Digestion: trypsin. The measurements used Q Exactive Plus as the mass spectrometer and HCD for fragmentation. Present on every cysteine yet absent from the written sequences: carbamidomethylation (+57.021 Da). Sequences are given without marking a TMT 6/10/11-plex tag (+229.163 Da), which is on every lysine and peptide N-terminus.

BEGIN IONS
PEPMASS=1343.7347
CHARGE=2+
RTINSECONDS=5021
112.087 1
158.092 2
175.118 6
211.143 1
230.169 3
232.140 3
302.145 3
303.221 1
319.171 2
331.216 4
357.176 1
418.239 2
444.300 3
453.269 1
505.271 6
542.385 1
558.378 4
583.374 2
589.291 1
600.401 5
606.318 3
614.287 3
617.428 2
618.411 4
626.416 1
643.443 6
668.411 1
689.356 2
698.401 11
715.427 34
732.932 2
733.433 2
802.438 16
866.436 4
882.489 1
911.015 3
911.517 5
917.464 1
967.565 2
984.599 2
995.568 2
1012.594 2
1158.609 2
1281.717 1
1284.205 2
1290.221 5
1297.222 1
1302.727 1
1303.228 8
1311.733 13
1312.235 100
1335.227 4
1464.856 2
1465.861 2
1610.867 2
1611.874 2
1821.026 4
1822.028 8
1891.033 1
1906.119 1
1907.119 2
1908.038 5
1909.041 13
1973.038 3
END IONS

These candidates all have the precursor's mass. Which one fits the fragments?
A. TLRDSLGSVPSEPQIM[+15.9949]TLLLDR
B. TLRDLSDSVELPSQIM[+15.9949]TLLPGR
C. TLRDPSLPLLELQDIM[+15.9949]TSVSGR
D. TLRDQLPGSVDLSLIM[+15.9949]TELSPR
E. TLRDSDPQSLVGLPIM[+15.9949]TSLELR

C, peptide TLRDPSLPLLELQDIM[+15.9949]TSVSGR. Series b and y, matched ions: 5 for A, 6 for B, 17 for C, 6 for D and 8 for E.

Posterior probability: 0.99
Ion assignments: 112.087 imm R-17, 158.092 y1-17, 175.118 y1, 230.169 tag ion, 232.140 y2, 302.145 y3-17, 303.221 a1, 319.171 y3, 331.216 b1, 357.176 internal LQD, 418.239 y4, 444.300 b2, 453.269 internal PLLE, 505.271 y5, 583.374 b3-17, 589.291 y6-17, 600.401 b3, 606.318 y6, 689.356 y7-64, 698.401 b4-17, 715.427 b4, 732.932 b11^2, 733.433 b11^2 isotope, 802.438 y8-64, 866.436 y8, 882.489 b6-17, 911.015 b14^2, 911.517 b14^2 isotope, 917.464 y9-64, 967.565 b15^2, 984.599 a7, 995.568 b7-17, 1012.594 b7, 1158.609 y11-64, 1311.733 precursor-64^2, 1335.227 precursor-17^2, 1464.856 b11, 1465.861 b11 isotope, 1610.867 y15-64, 1611.874 y15-64 isotope, 1821.026 b14, 1822.028 b14 isotope, 1908.038 y18-64